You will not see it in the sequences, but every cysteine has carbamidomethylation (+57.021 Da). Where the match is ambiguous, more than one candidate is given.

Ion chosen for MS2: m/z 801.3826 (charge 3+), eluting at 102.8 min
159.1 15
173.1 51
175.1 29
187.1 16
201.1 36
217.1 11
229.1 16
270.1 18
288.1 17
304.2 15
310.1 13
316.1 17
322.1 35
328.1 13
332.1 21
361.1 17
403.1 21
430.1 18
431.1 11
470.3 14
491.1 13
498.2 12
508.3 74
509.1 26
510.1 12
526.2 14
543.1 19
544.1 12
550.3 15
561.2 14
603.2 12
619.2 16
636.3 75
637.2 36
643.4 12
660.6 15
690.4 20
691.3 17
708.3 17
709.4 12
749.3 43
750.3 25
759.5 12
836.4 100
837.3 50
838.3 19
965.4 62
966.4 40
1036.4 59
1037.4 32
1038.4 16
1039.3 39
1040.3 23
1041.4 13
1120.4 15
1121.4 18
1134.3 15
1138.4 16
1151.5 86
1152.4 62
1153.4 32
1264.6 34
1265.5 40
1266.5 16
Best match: SLSCLFSEDVLDAESIQWFR [secure]
Formula: C107H160N26O35S
Precursor error: -0.0 ppm
Bonds covered: 15 of 19
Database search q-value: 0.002
Organism: Homo sapiens
Cleavage: one end was not made by the enzyme
Residues the ladder does not order: S1-L2, C4-L5, S7-D9
Matched peaks: {"836.4": "y6", "1151.5": "y9", "636.3": "y4", "508.3": "y3", "965.4": "y7", "1152.4": "y9 M+1", "1036.4": "y8", "173.1": "a2", "837.3": "y6 M+1", "749.3": "y5", "966.4": "y7 M+1", "1039.3": "b9", "201.1": "b2", "637.2": "y4 M+1", "322.1": "y2", "1264.6": "y10", "1037.4": "y8 M+1", "175.1": "y1", "509.1": "y3 M+1", "750.3": "y5 M+1", "1040.3": "b9 M+1", "543.1": "b5-H2O", "430.1": "b4-H2O", "270.1": "b3-H2O", "288.1": "b3", "708.3": "b6", "619.2": "y4-NH3", "1138.4": "b10", "159.1": "Imm-W", "304.2": "y2-H2O", "1120.4": "b10-H2O", "561.2": "b5", "491.1": "y3-NH3"}

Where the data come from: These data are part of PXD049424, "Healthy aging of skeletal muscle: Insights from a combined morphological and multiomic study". This sample is of Homo sapiens origin. Sample conditions: material: skeletal muscle biopsy; clinical group: healthy (no neuromuscular disorder); extract: whole tissue protein lysate, tryptic digest. Digestion was done with trypsin. Precursors were fragmented using HCD; instrument: Orbitrap Fusion Lumos. Fragment masses are of low resolution, good to about 0.5 m/z.